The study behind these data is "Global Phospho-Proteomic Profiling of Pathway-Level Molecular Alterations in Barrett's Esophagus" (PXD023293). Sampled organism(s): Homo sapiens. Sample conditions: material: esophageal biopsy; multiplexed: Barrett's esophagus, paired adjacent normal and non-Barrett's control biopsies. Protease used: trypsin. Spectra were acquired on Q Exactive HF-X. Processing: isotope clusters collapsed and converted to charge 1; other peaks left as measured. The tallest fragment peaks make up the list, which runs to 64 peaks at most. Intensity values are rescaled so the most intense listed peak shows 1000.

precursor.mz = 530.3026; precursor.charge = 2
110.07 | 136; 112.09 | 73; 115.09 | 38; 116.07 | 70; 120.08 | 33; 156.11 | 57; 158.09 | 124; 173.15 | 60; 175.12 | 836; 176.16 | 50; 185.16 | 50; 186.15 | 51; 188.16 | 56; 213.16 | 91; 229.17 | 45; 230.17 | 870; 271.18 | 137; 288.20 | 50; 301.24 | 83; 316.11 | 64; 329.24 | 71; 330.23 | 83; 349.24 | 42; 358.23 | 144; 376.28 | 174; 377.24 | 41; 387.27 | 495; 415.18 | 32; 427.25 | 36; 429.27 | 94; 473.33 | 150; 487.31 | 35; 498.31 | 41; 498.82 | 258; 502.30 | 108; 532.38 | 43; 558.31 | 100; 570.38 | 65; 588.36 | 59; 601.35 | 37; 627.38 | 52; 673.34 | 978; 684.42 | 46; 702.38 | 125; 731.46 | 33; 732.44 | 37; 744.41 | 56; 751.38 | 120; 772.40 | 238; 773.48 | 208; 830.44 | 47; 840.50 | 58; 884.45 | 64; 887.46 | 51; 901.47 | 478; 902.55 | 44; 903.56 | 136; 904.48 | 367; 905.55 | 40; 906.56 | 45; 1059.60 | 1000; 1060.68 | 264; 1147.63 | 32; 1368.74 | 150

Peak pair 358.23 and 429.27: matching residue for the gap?
For a gap of 71.04, the match is alanine (A), with residue mass 71.04.

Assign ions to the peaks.
1059.60 = precursor, 673.34 = b4, 230.17 = intact tag, 175.12 = y1, 387.27 = y3, 772.40 = b5, 358.23 = b1, 271.18 = y2-NH3, 702.38 = y6, 158.09 = y1-NH3, 502.30 = y4, 558.31 = b3, 429.27 = b2, 330.23 = a1, 112.09 = imm R-NH3, 316.11 = internal-AED, 744.41 = a5, 288.20 = y2, 415.18 = internal-AEDV

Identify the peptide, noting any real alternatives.
(tmt)-QAEDVIR - 99%

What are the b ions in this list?
b1, b2, b3, b4 and b5.